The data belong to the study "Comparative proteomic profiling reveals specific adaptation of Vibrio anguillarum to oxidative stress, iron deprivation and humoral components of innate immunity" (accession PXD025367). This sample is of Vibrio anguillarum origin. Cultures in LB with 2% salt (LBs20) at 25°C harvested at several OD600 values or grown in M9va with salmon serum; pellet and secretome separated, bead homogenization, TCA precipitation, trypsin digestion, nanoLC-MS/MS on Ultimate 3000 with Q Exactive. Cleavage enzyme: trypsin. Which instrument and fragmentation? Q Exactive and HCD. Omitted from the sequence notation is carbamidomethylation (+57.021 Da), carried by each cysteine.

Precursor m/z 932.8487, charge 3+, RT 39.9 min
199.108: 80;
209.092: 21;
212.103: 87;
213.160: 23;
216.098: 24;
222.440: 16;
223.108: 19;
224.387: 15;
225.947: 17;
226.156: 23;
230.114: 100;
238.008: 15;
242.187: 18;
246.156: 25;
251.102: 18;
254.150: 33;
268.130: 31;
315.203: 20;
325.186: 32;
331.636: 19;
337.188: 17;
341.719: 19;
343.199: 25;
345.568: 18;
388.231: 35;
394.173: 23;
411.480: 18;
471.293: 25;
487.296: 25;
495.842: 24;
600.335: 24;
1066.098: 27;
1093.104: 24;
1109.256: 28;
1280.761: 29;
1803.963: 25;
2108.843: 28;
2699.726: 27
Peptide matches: {"AGTLKPGVELVEPTSGNTGVALAFVAAAR": "tentative, 60%", "something else": "tentative, 40%"}
Explained peaks:
b(3)-H2O: 212.103
b(3): 230.114
y(2): 246.156
PGV internal: 254.150
a(4): 315.203
b(4)-H2O: 325.186
b(4): 343.199
y(4): 388.231
b(5): 471.293
y(5): 487.296